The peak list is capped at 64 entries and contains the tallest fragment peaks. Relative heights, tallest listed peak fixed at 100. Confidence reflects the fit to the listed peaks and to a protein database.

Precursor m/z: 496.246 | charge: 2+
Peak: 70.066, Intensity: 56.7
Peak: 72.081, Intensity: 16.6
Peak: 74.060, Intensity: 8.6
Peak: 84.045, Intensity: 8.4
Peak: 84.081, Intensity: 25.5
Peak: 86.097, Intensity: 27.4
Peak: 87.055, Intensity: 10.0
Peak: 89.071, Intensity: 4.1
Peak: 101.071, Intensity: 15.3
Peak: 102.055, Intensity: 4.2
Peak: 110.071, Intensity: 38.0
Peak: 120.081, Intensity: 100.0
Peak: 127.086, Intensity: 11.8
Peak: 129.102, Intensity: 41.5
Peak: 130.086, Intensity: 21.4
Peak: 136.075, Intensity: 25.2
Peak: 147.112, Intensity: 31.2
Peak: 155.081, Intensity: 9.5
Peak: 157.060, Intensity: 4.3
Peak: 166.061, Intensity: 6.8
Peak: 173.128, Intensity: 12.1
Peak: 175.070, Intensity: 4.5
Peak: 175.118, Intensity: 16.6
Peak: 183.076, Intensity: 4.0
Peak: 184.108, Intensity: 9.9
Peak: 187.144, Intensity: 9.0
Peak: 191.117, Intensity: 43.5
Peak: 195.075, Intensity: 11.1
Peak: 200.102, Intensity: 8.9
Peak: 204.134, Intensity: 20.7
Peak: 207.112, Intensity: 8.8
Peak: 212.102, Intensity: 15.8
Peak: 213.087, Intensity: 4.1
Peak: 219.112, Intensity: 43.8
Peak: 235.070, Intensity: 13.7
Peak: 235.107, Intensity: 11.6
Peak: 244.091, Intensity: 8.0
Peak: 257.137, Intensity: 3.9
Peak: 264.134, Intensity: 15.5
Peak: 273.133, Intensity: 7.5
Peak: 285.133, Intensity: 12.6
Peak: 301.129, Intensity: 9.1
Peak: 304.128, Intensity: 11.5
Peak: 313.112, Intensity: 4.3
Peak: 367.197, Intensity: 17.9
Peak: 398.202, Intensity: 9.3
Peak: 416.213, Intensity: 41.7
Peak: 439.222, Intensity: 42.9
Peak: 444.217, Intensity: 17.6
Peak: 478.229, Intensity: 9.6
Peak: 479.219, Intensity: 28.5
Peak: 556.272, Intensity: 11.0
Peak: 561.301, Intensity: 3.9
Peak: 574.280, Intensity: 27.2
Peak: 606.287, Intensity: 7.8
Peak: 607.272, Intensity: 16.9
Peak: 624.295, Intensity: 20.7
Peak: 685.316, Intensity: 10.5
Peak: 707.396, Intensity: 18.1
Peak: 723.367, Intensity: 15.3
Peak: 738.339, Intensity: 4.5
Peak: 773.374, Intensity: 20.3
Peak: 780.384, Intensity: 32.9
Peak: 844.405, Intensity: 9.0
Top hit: FAAQGTPDGK 95%
Chemical formula: C43H66N12O15 | Calculated monoisotopic mass: 990.4771 Da | Explained intensity: 48% | Cleavages seen: 6 of 9 | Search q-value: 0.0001 | Precursor neutral mass: 990.477 Da
What each peak is:
Imm-F	120.08
Imm-P	70.07
b2	219.11
a2	191.12
y4	416.21
y1-H2O	129.10
y1	147.11
y6	574.28
Imm-K-NH3	84.08
y1-NH3	130.09
y2	204.13
y8	773.37
Imm-Q	101.07
y6-H2O	556.27
y7-NH3	685.32
y4-H2O	398.20
y9	844.41
Imm-T	74.06
Imm-Q-NH3	84.05
Another precursor seems to contribute: NPGVQEGYK/2 at m/z 496.25, with b2 212.10, y3 367.20, y5 624.30, y6 723.37, y7 780.38

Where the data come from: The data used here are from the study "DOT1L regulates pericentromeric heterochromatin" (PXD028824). Taxonomy: Mus musculus. The study asks how the histone methyltransferase DOT1L promotes transcription of pericentromeric major satellite repeats in mouse embryonic stem cells and embryos. A co-immunoprecipitation of HA-tagged DOT1L from embryonic stem cells was analysed by mass spectrometry to identify interacting proteins such as the chromatin remodeler SMARCA5. Experimental condition: material: embryonic stem cells. Digested with trypsin. The spectra were recorded on Q Exactive Plus.